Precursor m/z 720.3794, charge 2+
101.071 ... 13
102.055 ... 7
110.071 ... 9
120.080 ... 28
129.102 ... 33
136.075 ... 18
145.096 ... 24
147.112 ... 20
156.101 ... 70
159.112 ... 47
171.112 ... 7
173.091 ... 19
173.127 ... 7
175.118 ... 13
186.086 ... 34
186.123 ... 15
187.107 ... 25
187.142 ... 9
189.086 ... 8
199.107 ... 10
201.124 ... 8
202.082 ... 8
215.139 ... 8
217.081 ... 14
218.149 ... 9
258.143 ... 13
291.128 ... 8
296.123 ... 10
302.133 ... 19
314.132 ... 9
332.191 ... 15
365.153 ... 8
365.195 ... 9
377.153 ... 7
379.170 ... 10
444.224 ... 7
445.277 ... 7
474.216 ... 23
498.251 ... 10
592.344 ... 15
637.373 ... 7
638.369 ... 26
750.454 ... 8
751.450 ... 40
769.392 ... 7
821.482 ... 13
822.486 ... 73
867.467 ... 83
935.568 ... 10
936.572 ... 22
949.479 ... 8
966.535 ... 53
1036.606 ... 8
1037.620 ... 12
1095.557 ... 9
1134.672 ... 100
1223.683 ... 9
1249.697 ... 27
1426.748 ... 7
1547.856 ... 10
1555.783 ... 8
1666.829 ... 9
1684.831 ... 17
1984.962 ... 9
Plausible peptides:
1. TDGK[Lactyl]VFQFLNAK (likely, 75%)
2. something else (long shot, 25%)
Neutral mass: 1438.744 Da
Fragment annotation: 101.071 [Imm-Q], 120.080 [Imm-F], 129.102 [y1-H2O], 147.112 [y1], 189.086 [a2], 201.124 [y2-NH3], 217.081 [b2], 218.149 [y2], 332.191 [y3], 445.277 [y4], 474.216 [b4], 592.344 [y5], 867.467 [y7], 966.535 [y8], 1223.683 [y10]

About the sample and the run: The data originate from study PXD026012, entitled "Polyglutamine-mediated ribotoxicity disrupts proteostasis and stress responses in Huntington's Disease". Species in the dataset: Homo sapiens and Mus musculus. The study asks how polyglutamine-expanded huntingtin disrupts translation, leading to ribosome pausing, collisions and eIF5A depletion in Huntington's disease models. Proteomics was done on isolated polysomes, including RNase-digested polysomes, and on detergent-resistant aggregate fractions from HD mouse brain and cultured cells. Peptides were generated by digestion with trypsin. The software merged each recognised isotope cluster into one peak at charge 1.